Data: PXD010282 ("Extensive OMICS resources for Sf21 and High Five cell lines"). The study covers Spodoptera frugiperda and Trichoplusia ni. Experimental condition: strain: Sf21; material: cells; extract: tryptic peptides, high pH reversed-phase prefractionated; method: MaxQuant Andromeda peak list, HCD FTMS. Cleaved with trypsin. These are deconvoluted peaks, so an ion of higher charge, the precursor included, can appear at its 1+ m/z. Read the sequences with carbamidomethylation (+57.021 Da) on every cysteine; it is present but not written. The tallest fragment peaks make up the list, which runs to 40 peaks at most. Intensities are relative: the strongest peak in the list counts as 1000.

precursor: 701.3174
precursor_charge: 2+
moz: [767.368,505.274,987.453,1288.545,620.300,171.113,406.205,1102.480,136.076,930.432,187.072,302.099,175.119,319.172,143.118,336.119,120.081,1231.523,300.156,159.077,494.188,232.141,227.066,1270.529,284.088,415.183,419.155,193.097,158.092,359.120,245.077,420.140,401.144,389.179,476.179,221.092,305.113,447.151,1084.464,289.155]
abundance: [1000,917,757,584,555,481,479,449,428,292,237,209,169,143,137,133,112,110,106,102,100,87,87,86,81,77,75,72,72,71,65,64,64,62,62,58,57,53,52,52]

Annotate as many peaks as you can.
120.08 = F immonium | 136.08 = Y immonium | 143.12 = a2 | 158.09 = y1-NH3 | 159.08 = int GE-CO | 171.11 = b2 | 175.12 = y1 | 187.07 = int GE | 193.10 = int GY-CO | 221.09 = int GY | 227.07 = int ED-H2O | 232.14 = y2 | 245.08 = int ED | 284.09 = int GED-H2O | 300.16 = b3 | 302.10 = int GED | 319.17 = y3 | 336.12 = int DGY | 359.12 = int GEDG | 389.18 = y4-NH3 | 406.21 = y4 | 415.18 = b4 | 505.27 = y5 | 620.30 = y6 | 767.37 = y7 | 930.43 = y8 | 987.45 = y9 | 1084.46 = y10-H2O | 1102.48 = y10 | 1231.52 = y11 | 1270.53 = y12-H2O | 1288.55 = y12

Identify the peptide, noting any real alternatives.
1. IGEDGYFDVSSGR, probability 99%

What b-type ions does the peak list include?
b2, b3 and b4.